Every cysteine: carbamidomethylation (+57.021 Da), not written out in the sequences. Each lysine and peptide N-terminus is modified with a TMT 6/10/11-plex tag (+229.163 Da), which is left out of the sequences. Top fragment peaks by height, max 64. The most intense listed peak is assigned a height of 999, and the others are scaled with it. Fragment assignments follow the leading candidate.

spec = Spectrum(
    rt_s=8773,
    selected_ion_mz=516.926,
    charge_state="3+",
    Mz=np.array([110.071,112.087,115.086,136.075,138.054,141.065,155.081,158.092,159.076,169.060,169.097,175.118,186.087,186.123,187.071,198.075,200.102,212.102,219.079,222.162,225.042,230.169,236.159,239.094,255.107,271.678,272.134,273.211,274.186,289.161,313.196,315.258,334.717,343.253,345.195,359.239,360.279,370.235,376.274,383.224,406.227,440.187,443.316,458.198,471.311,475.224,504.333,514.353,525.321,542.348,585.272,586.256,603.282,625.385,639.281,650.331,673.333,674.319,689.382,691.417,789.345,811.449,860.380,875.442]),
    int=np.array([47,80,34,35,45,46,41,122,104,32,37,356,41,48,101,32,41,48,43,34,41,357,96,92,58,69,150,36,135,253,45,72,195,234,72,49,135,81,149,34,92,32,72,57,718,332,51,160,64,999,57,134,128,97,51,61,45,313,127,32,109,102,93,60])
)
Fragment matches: 175.118 y1, 289.161 y2, 475.224 y4, 603.282 y5, 674.319 y6, 789.345 y7, 860.380 y8, 343.253 b1, 471.311 b2, 542.348 b3, 689.382 b4, 875.442 b6, 158.092 y1-NH3, 272.134 y2-NH3, 458.198 y4-NH3, 585.272 y5-H2O, 586.256 y5-NH3, 525.321 b3-NH3, 625.385 b4-CH4SO, 811.449 b6-CH4SO, 315.258 a1, 443.316 a2, 514.353 a3, 159.076 internal-AD-CO, 186.087 internal-QG, 187.071 internal-AD, 200.102 internal-QA, 219.079 internal-AM(+15.99), 112.087 imm(R-NH3), 230.169 whole tag
Putative IDs:
  LQAM(+15.99)ADAQGENR 0.99
Modifications: oxidation on M4
Elemental formula: C59[13C]4H106N19[15N]O23S
Theoretical neutral mass: 1547.7565 Da
From protein: Trichohyalin-plectin-homology domain-containing protein (CHLRE_02g073500v5, A0A2K3DZY8)
Residues: 337-348
Protein's organism: Chlamydomonas reinhardtii
Measured neutral mass: 1547.756 Da
Order not fixed by the main ion series: G9-E10

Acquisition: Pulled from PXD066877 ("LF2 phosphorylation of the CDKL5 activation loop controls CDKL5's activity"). Taxon: Chlamydomonas reinhardtii. For digestion, trypsin was used. Spectra were acquired by HCD fragmentation.